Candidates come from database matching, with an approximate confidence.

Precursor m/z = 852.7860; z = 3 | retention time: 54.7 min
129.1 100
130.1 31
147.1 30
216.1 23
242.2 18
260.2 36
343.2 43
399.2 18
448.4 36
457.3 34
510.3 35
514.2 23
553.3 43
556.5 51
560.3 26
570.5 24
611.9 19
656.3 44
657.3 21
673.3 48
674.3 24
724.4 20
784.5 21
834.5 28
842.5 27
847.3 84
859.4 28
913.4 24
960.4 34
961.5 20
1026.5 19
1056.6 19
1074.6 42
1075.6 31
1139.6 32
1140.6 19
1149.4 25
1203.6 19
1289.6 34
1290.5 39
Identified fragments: 129.1 [a1 or y1-H2O]; 147.1 [y1]; 242.2 [a2 or y2-H2O]; 260.2 [y2]; 399.2 [b3]; 457.3 [b7(2+)]; 514.2 [b8(2+)]; 560.3 [y5]; 570.5 [b9(2+)]; 656.3 [b5]; 657.3 [b5 iso1]; 673.3 [y6]; 674.3 [y6 iso1]; 784.5 [b6]; 842.5 [y7-NH3]; 859.4 [y7]; 913.4 [b7]; 960.4 [y8]; 961.5 [y8 iso1]; 1026.5 [b8]; 1074.6 [y9]; 1075.6 [y9 iso1]; 1139.6 [b9]; 1140.6 [b9 iso1]; 1149.4 [b19(2+)]; 1289.6 [y11]
Best hit: RLEQEKELLQSQNTWLNGELK 99%
Mods: none
Formula: C111H182N32O37
Explained intensity: 62%
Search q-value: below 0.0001
Measured neutral mass: 2555.336 Da
Order not shown by the fragments: R1-E3, Q4-E5, S11-Q12, N17-E19

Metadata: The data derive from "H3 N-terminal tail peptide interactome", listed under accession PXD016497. The sample was taken from Xenopus laevis. Streptavidin beads carrying biotinylated H3.3 tail peptides incubated with interphase or mitotic egg extracts, washed, on-bead trypsin/LysC digestion, C18 StageTip desalting; RSLCnano nanoLC coupled to an Orbitrap Fusion Tribrid; Sequest HF search (Proteome Discoverer). Experimental condition: material: egg extract; extract: biotinylated H3.3 N-terminal tail peptide pull-down, streptavidin beads. Proteins were proteolysed with trypsin. Fragmentation | HCD. Low-resolution MS/MS; allow 0.5 m/z on fragment masses.